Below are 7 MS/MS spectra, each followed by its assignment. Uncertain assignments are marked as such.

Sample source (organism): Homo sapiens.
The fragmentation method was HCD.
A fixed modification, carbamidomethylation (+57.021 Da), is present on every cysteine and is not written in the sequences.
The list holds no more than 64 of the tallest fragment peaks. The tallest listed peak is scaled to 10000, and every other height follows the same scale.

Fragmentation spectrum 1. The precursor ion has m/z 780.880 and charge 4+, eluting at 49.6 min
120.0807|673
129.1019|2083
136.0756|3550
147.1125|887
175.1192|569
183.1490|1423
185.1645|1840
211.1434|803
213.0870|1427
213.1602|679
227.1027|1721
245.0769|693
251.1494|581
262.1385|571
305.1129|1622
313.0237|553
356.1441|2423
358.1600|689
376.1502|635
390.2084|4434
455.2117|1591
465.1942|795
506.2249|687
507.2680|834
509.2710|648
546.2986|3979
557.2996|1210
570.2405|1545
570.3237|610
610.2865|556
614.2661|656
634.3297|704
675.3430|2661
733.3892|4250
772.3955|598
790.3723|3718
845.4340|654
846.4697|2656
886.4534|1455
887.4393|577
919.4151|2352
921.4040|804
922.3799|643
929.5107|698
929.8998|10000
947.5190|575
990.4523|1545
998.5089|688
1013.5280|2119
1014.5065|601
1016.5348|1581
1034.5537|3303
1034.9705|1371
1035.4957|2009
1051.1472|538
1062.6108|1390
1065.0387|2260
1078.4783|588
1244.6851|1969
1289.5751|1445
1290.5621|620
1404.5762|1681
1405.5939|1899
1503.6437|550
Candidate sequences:
#1 KVLDNYLTSPLPEEVDETSAEDEGVSQR	90%
Intensity explained: 72%; Cleavages seen: 13 of 27; Organism: Homo sapiens
Fragment matches: 136.0756 [immonium Y], 175.1192 [y1], 185.1645 [internal VL-CO], 211.1434 [b2-NH3], 213.1602 [internal VL], 227.1027 [internal PE], 245.0769 [internal DE], 356.1441 [internal PEE], 358.1600 [internal EEV], 390.2084 [y3], 455.2117 [internal PEEV], 506.2249 [internal LDNY], 509.2710 [b9-NH3^2], 546.2986 [y5], 557.2996 [b10-H2O^2], 570.2405 [internal PEEVD], 570.3237 [b5], 675.3430 [y6], 733.3892 [b6], 790.3723 [y7], 846.4697 [b7], 919.4151 [y8], 929.5107 [b8-H2O], 929.8998 [y17-H2O^2], 947.5190 [b8], 990.4523 [y9], 1016.5348 [b9-H2O], 1034.5537 [b9], 1034.9705 [y19-H2O^2], 1078.4783 [y20-H2O^2], 1244.6851 [b11], 1289.5751 [y12-H2O], 1290.5621 [y12-NH3], 1404.5762 [y13-H2O], 1405.5939 [y13-NH3], 1503.6437 [y14-H2O]

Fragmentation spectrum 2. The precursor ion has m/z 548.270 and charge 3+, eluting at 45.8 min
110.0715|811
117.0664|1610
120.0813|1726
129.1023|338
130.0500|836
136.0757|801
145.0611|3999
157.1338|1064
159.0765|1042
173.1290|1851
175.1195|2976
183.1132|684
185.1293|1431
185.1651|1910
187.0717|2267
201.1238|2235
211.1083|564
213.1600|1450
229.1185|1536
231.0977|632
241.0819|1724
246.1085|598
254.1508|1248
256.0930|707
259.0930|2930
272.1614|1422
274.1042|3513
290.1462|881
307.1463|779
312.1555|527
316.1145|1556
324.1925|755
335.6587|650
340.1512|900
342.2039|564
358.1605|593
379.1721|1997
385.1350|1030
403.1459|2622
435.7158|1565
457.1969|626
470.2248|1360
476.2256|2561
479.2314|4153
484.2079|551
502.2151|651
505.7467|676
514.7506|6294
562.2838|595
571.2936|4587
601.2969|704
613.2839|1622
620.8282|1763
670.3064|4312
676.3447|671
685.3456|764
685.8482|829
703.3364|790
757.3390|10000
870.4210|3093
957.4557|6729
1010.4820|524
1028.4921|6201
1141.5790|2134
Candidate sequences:
#1 SGEEVLASLSGHWDR	90%
Intensity explained: 95%; Cleavages seen: 13 of 14; Organism: Homo sapiens
Fragment matches: 110.0715 [immonium H], 117.0664 [a2], 145.0611 [b2], 157.1338 [internal LA-CO], 159.0765 [internal AS], 173.1290 [internal SL-CO], 175.1195 [y1], 183.1132 [internal SL-H2O], 185.1293 [internal LA], 185.1651 [internal VL-CO], 187.0717 [internal GE], 201.1238 [internal SL], 211.1083 [internal EV-H2O], 213.1600 [internal VL], 229.1185 [internal EV], 231.0977 [internal EE-CO], 241.0819 [internal EE-H2O], 246.1085 [a3], 254.1508 [internal LAS-H2O], 256.0930 [b3-H2O], 259.0930 [internal EE], 272.1614 [internal LAS], 274.1042 [b3], 290.1462 [y2], 307.1463 [y4^2], 316.1145 [internal GEE], 324.1925 [internal EVL-H2O], 335.6587 [y5^2], 340.1512 [internal EEV-H2O], 342.2039 [internal EVL], 358.1605 [internal EEV], 379.1721 [y6^2], 385.1350 [b4-H2O], 403.1459 [b4], 435.7158 [y7^2], 470.2248 [y8-H2O^2], 476.2256 [y3], 479.2314 [y8^2], 484.2079 [b5-H2O], 502.2151 [b5], 505.7467 [y9-H2O^2], 514.7506 [y9^2], 562.2838 [y10-H2O^2], 571.2936 [y10^2], 613.2839 [y4], 620.8282 [y11^2], 670.3064 [y5], 676.3447 [y12-H2O^2], 685.3456 [y12^2], 685.8482 [y12^2 iso1], 757.3390 [y6], 870.4210 [y7], 957.4557 [y8], 1010.4820 [y9-H2O], 1028.4921 [y9], 1141.5790 [y10]

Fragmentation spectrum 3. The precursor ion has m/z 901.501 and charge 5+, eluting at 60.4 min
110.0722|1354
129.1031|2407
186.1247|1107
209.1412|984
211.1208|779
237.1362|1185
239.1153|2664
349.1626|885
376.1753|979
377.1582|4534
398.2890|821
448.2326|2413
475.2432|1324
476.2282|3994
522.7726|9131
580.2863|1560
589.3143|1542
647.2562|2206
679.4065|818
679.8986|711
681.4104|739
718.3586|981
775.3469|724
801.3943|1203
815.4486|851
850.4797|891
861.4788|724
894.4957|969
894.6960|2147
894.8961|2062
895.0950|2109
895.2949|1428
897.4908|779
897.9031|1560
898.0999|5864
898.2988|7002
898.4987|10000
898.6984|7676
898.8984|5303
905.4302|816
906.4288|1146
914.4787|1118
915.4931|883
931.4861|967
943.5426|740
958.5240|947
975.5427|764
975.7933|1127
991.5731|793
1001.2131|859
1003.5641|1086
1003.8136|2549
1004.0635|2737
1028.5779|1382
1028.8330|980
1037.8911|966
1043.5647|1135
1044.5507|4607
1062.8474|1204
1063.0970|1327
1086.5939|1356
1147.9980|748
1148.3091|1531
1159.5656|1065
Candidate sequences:
#1 QQHVIETLIGKKQQISLATQMVRMILKIDDIRKPGESEE	60%
Fragment matches: 110.0722 [immonium H], 239.1153 [b2-H2O], 376.1753 [b3-H2O], 377.1582 [b3-NH3], 398.2890 [internal IRK], 475.2432 [b4-H2O], 476.2282 [b4-NH3], 522.7726 [y9^2], 580.2863 [y10^2], 589.3143 [b5-NH3], 647.2562 [y6], 679.4065 [b12-H2O^2], 679.8986 [b12-NH3^2], 718.3586 [b6-NH3], 775.3469 [y7], 897.9031 [p-H2O^5], 898.0999 [p-NH3^5], 898.2988 [p-NH3^5 iso1], 898.4987 [p-NH3^5 iso2], 898.6984 [p-NH3^5 iso3], 1043.5647 [y27^3], 1159.5656 [y10]

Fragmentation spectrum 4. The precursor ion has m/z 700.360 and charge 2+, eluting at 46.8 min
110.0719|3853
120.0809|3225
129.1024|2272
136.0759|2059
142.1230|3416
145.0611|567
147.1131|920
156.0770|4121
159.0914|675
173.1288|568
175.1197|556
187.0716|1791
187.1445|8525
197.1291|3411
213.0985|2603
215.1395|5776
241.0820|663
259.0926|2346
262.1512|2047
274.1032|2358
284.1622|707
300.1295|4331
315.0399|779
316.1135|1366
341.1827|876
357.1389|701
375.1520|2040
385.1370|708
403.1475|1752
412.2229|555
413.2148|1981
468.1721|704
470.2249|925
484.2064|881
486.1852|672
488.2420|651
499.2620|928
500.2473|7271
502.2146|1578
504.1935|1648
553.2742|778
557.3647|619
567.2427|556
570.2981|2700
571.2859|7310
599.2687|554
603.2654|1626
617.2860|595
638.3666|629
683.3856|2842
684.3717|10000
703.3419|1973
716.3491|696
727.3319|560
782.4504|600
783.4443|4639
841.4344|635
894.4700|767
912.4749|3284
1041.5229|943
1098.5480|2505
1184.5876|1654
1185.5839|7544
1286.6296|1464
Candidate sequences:
#1 ITSGEEVLASLSGH	99%
Intensity explained: 72%; Cleavages seen: 13 of 13; Organism: Homo sapiens
Fragment matches: 110.0719 [immonium H], 145.0611 [internal SG], 156.0770 [y1], 187.0716 [internal GE], 187.1445 [a2], 197.1291 [b2-H2O], 213.0985 [y2], 215.1395 [b2], 241.0820 [internal EE-H2O], 259.0926 [internal EE], 274.1032 [internal SGE], 284.1622 [b3-H2O], 300.1295 [y3], 316.1135 [internal GEE], 341.1827 [b4-H2O], 375.1520 [internal TSGE], 403.1475 [internal SGEE], 413.2148 [y4], 470.2249 [b5-H2O], 488.2420 [b5], 500.2473 [y5], 553.2742 [y6-H2O], 571.2859 [y6], 599.2687 [b6-H2O], 617.2860 [b6], 684.3717 [y7], 716.3491 [b7], 783.4443 [y8], 894.4700 [y9-H2O], 912.4749 [y9], 1041.5229 [y10], 1098.5480 [y11], 1185.5839 [y12], 1286.6296 [y13]

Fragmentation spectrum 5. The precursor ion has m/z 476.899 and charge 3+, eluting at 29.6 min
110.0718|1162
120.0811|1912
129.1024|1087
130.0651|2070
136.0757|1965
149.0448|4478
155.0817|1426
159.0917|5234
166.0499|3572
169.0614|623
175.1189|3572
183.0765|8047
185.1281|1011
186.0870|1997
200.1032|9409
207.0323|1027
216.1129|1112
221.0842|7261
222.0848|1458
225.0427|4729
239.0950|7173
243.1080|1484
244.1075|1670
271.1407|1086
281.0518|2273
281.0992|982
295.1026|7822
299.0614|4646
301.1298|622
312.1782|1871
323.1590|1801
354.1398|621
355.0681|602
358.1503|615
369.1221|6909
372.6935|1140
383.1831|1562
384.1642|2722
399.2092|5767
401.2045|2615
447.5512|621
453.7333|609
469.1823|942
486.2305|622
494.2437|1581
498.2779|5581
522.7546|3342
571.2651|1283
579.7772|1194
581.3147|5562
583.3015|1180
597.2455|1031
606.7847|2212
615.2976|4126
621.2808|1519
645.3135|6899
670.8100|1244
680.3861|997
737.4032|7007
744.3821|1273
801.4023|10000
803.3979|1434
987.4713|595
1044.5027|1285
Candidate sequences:
#1 AQANGWGVM[Oxidation]VSHR	99%
Intensity explained: 57%; Cleavages seen: 11 of 12; Organism: Homo sapiens
Fragment matches: 110.0718 [immonium H], 159.0917 [immonium W], 175.1189 [y1], 183.0765 [b2-NH3], 186.0870 [internal AN], 200.1032 [b2], 216.1129 [internal GW-CO], 243.1080 [internal ANG], 244.1075 [internal GW], 271.1407 [b3], 301.1298 [internal GWG], 312.1782 [y2], 323.1590 [y5^2], 358.1503 [internal NGW], 372.6935 [y6^2], 399.2092 [y3], 401.2045 [y7^2], 494.2437 [y8^2], 498.2779 [y4], 522.7546 [y9^2], 571.2651 [y10-NH3^2], 579.7772 [y10^2], 581.3147 [y5-CH4SO], 606.7847 [y11-NH3^2], 615.2976 [y11^2], 645.3135 [y5], 670.8100 [y12-NH3^2], 680.3861 [y6-CH4SO], 737.4032 [y7-CH4SO], 744.3821 [y6], 801.4023 [y7], 1044.5027 [y9]

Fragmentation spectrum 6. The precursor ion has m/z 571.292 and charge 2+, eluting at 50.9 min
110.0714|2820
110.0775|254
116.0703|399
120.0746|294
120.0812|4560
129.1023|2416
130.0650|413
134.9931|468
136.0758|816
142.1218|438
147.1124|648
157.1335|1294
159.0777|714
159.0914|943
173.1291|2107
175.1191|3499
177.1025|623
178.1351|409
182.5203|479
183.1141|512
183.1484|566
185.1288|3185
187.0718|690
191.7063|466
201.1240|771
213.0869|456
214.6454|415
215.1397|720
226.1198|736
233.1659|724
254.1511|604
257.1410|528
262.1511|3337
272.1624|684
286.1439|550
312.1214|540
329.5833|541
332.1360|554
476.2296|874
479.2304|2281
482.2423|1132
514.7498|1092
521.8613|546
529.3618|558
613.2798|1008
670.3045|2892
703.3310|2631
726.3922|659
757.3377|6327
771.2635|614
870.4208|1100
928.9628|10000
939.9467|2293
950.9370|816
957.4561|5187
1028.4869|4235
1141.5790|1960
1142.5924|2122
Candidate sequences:
#1 LASLSGHWDR	99%
Intensity explained: 52%; Cleavages seen: 8 of 9; Organism: Homo sapiens
Fragment matches: 110.0714 [immonium H], 157.1335 [a2], 159.0777 [internal AS], 159.0914 [immonium W], 173.1291 [internal SL-CO], 175.1191 [y1], 183.1141 [internal SL-H2O], 185.1288 [b2], 201.1240 [internal SL], 254.1511 [b3-H2O], 272.1624 [b3], 476.2296 [y3], 479.2304 [y8^2], 514.7498 [y9^2], 613.2798 [y4], 670.3045 [y5], 757.3377 [y6], 870.4208 [y7], 957.4561 [y8], 1028.4869 [y9], 1141.5790 [p], 1142.5924 [p iso1]

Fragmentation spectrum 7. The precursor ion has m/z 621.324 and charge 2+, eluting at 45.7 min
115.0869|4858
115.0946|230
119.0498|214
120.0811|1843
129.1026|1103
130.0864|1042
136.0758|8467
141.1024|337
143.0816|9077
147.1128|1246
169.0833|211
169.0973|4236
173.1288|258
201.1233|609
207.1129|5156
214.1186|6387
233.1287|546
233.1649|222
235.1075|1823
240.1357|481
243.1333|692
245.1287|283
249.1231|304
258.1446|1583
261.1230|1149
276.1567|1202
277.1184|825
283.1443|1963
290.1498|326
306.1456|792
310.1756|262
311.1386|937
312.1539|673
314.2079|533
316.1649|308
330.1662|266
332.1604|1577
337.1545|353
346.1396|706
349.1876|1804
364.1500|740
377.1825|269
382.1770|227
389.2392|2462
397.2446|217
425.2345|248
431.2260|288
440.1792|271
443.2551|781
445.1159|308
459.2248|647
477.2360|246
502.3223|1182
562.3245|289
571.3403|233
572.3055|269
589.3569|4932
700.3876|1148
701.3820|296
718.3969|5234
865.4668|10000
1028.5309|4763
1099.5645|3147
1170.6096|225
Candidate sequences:
#1 AAAYFESLLEK	99%
Intensity explained: 86%; Cleavages seen: 10 of 10; Organism: Homo sapiens
Fragment matches: 115.0869 [a2], 120.0811 [immonium F], 129.1026 [y1-H2O], 130.0864 [y1-NH3], 136.0758 [immonium Y], 143.0816 [b2], 147.1128 [y1], 173.1288 [internal SL-CO], 201.1233 [internal SL], 207.1129 [internal AY-CO], 214.1186 [b3], 235.1075 [internal AY], 243.1333 [internal LE], 249.1231 [internal FE-CO], 258.1446 [y2-H2O], 276.1567 [y2], 277.1184 [internal FE], 283.1443 [internal YF-CO], 306.1456 [internal AAY], 311.1386 [internal YF], 312.1539 [internal ESL-H2O], 314.2079 [internal SLL], 330.1662 [internal ESL], 346.1396 [internal FES-H2O], 349.1876 [a4], 364.1500 [internal FES], 377.1825 [b4], 382.1770 [internal AYF], 389.2392 [y3], 440.1792 [internal YFE], 477.2360 [internal FESL], 502.3223 [y4], 571.3403 [y5-H2O], 589.3569 [y5], 700.3876 [y6-H2O], 718.3969 [y6], 865.4668 [y7], 1028.5309 [y8], 1099.5645 [y9], 1170.6096 [y10]